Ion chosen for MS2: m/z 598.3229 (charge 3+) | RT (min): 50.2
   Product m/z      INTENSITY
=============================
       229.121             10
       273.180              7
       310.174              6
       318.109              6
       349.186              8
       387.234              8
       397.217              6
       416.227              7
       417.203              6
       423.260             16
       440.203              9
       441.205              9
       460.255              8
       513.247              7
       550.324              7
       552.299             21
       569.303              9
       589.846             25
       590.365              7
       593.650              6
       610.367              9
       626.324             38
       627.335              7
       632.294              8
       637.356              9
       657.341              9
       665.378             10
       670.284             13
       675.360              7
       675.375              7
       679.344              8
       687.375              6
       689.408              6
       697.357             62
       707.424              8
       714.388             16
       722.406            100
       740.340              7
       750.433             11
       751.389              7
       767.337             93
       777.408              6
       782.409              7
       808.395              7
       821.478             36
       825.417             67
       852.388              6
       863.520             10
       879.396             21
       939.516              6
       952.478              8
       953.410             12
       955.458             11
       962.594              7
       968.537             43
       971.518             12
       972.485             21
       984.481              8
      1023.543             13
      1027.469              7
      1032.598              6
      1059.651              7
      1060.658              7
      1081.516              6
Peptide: KGQTPGGAQFVGLELYK
Match probability: 99%
Formula: C82H129N21O24; Theoretical neutral mass: 1791.9519 Da; Precursor mass error: -2.8 ppm; Taxon: Homo sapiens; Measured neutral mass: 1791.947 Da; Order not fixed by the main ion series: K1-G6, Y16-K17
Peaks accounted for:
y2: 310.17
y3: 423.26
y4: 552.30
y5: 665.38
y6: 722.41
y7: 821.48
y8: 968.54
b6: 569.30
b7: 626.32
b8: 697.36
b8^2: 349.19
b9: 825.42
b10: 972.49
b4-18: 397.22
b8-18: 679.34
b9-17: 808.40
b10-17: 955.46

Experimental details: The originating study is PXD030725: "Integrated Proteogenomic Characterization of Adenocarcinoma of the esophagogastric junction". organism=Homo sapiens. Recorded for this sample: material: esophagogastric junction tissue. Protein digestion was performed with trypsin. These spectra were measured on autoflex.